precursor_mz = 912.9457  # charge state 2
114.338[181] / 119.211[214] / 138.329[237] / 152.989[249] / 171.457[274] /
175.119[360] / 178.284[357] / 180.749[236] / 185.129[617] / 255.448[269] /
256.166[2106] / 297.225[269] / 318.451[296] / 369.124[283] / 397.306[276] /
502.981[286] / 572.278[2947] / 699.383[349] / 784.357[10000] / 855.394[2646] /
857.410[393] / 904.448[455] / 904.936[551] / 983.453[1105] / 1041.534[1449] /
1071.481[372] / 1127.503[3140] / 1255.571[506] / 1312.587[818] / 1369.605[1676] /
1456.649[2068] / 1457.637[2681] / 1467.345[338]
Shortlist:
- LAALSGGQGSGAAPDGPNER, 0.99
Mods: none | Elemental formula: C74H121N25O29 | Precursor mass error: +0.4 ppm | Explained intensity: 77% | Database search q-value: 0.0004 | Protein's organism: Mus musculus | Precursor neutral mass: 1823.877 Da | Order taken from the database: L1-A2, G9-S10, G11-A12, P14-D15, G16-E19
Annotation: y1 (175.119) | y5 (572.278) | y7 (784.357) | y8 (855.394) | y10 (983.453) | y12 (1127.503) | y13 (1255.571) | y14 (1312.587) | y15 (1369.605) | y16 (1456.649) | b2 (185.129) | b3 (256.166) | b13 (1041.534)

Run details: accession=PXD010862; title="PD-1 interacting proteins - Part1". The sample under study is from Mus musculus. Short-term expanded CD4+ T cells were lysed in n-dodecyl-β-maltoside buffer. Affinity purification was on Strep-Tactin beads with D-biotin elution, then tryptic digestion. Analysis was on an Orbitrap Fusion Lumos using DDA HCD for the spectral library and SWATH-MS for quantification. Experimental condition: material: CD4+ effector T cells; extract: Strep-Tactin affinity purification of PD-1 complexes. Proteins were cut into peptides with trypsin. Mass spectrometer used: Orbitrap Fusion Lumos. Processing: isotope clusters collapsed and converted to charge 1; other peaks left as measured.